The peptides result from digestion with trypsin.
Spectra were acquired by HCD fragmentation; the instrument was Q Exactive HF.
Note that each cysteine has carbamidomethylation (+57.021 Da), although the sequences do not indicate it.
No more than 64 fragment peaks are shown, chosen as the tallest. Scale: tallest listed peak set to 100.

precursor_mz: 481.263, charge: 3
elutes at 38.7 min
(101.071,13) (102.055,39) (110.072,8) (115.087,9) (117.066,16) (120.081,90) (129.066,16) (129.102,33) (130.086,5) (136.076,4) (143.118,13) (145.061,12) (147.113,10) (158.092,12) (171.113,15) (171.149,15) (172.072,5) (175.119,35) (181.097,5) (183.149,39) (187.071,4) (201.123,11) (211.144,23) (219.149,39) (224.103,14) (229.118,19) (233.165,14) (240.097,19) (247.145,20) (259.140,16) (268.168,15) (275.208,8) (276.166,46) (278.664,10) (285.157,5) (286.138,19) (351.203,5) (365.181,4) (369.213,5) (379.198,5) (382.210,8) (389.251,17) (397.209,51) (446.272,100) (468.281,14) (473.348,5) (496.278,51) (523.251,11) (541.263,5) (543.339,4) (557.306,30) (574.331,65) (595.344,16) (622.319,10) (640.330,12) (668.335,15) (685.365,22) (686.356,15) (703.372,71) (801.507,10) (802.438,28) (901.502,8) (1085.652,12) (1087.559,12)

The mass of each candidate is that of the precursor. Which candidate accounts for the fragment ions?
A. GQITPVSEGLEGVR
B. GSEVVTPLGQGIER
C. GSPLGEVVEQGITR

It is C, GSPLGEVVEQGITR.

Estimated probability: 99%
Annotation:
| m/z | ion |
|---|---|
| 175.119 | y1 +R |
| 276.166 | y2 +T |
| 389.251 | y3 +I |
| 446.272 | y4 +G |
| 574.331 | y5 +Q |
| 703.372 | y6 +E |
| 802.438 | y7 +V |
| 901.502 | y8 +V |
| 1087.559 | y10 +GE |
| 145.061 | b2 +GS |
| 541.263 | b6 |
| 640.330 | b7 +V |
| 158.092 | y1-NH3 |
| 259.140 | y2-NH3 |
| 557.306 | y5-NH3 |
| 278.664 | y5-H2O^2 |
| 685.365 | y6-H2O |
| 686.356 | y6-NH3 |
| 224.103 | b3-H2O |
| 523.251 | b6-H2O |
| 622.319 | b7-H2O |
| 117.066 | a2 |
| 143.118 | LG-CO internal |
| 171.113 | LG internal |
| 183.149 | PL-CO internal |
| 187.071 | GE internal |
| 201.123 | EV-CO internal |
| 211.144 | PL internal |
| 229.118 | EV internal |
| 268.168 | PLG internal |
| 286.138 | GEV internal |
| 397.209 | PLGE internal |
| 496.278 | PLGEV internal |
| 595.344 | PLGEVV internal |
| 101.071 | immonium Q |
| 102.055 | immonium E |